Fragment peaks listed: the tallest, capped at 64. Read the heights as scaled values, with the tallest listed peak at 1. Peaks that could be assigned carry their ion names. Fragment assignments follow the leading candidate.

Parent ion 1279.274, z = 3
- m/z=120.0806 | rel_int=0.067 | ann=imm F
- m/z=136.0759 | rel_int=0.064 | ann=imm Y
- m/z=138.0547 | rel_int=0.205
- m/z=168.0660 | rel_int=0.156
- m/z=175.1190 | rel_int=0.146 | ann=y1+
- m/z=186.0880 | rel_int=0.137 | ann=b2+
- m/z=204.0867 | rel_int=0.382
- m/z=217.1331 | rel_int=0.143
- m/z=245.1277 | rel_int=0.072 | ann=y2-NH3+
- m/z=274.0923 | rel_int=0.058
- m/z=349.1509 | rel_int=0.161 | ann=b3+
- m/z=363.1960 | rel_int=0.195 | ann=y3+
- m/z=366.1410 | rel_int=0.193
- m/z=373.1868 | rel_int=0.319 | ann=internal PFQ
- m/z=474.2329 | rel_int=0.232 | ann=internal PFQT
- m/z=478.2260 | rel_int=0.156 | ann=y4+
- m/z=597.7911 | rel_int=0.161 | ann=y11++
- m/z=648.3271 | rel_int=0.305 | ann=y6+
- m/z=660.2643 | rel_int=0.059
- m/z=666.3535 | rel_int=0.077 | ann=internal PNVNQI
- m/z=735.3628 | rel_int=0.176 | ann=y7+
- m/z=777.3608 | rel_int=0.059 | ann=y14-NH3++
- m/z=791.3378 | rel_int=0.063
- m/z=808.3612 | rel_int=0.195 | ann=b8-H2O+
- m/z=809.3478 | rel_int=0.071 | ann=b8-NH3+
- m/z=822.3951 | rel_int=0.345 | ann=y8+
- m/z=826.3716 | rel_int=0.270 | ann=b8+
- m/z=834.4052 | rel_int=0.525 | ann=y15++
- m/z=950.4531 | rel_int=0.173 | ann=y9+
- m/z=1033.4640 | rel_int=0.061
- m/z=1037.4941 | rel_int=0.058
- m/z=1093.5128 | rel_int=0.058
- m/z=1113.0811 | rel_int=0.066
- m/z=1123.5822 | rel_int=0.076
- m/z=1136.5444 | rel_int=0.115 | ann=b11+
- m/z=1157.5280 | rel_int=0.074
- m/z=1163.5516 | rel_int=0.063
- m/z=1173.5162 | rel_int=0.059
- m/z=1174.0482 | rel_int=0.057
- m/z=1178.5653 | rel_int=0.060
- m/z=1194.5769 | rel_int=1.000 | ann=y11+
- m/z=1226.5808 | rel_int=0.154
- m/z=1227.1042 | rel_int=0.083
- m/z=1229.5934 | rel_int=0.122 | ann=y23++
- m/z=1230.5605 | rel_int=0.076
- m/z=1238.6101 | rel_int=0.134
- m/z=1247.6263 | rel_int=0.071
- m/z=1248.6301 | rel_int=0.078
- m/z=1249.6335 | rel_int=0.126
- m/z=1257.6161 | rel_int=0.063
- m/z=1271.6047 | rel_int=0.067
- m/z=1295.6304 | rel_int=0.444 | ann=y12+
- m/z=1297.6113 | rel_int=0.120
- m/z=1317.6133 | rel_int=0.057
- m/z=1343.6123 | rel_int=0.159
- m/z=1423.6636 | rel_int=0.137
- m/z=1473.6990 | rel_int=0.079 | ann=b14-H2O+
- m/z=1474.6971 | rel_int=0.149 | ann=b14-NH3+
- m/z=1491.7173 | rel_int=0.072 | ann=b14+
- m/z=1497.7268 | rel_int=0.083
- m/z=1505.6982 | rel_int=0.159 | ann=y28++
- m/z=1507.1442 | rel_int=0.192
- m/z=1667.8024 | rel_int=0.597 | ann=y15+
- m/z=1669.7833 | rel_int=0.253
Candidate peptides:
- GQYYGGSLPNVNQIGSGTM[+15.9949]DLPFQTPFQSSGLDTSR (prob. 90%)
Modifications: oxidation on M19; Calculated mass: 3834.7795 Da; Explained intensity: 64%; Precursor neutral mass: 3834.800 Da; Order not fixed by the main ion series: G1-Q2, Y4-L8, P9-V11, N12-Q13, G15-L21, P22-Q24, P26-F27, G31-L32, T34-S35

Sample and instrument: The material is from Homo sapiens. Proteome characterization of gland-confined prostate tumors and adjacent non-malignant prostate tissue from formalin-fixed paraffin-embedded radical prostatectomy specimens. Each tissue extract was quantified against a super-SILAC spike-in standard and fractionated by strong anion exchange into six fractions. This part of the dataset holds six tissue samples. Recorded for this sample: material: FFPE prostate tissue; extract: whole cell protein extract; method: super-SILAC spike-in, SAX fractionation, Q Exactive. Cleaved with trypsin. The technique used to fragment the peptides was HCD.